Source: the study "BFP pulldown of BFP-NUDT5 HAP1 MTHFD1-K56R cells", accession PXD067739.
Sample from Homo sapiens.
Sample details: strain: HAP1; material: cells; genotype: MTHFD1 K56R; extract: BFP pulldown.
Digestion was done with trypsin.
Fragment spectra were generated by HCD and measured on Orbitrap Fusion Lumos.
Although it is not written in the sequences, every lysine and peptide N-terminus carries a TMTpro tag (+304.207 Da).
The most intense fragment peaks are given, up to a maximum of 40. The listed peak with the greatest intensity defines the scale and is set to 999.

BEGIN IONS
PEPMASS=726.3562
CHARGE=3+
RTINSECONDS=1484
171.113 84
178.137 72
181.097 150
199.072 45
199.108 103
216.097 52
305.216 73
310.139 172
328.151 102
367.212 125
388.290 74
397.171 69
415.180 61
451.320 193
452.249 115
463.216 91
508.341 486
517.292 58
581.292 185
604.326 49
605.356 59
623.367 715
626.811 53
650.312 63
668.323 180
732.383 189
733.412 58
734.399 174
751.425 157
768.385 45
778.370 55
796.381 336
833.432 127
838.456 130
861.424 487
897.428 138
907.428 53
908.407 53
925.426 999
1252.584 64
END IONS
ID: M[Oxidation]ESQEPTESSQN[Deamidated]GK (confident, 99%)
Formula: C76[13C]14H147N19[15N]4O36S; Error: +0.8 ppm; Share of listed intensity explained: 88%; Backbone bonds with an ion: 10 of 13; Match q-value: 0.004; Organism: Homo sapiens; Order taken from the database: P6-S9
Ions assigned:
ion	m/z
b5	925.426
y3	623.367
b5-CH4SO	861.424
y2	508.341
b4	796.381
y1	451.320
b4-CH4SO	732.383
b2	581.292
b3	668.323
y4-NH3	734.399
internal-EPT-H2O	310.139
y4	751.425
internal-PT-H2O	181.097
a5	897.428
y5	838.456
b1	452.249
internal-PT	199.108
internal-EPT	328.151
internal-PT-CO	171.113
tag ion	305.216
b3-H2O	650.312
internal-PTES	415.180
y3-H2O	605.356
b2-CH4SO	517.292
y4-H2O	733.412
b4-H2O	778.370
b5-NH3	908.407
internal-SQ	216.097
b3-CH4SO	604.326
a4	768.385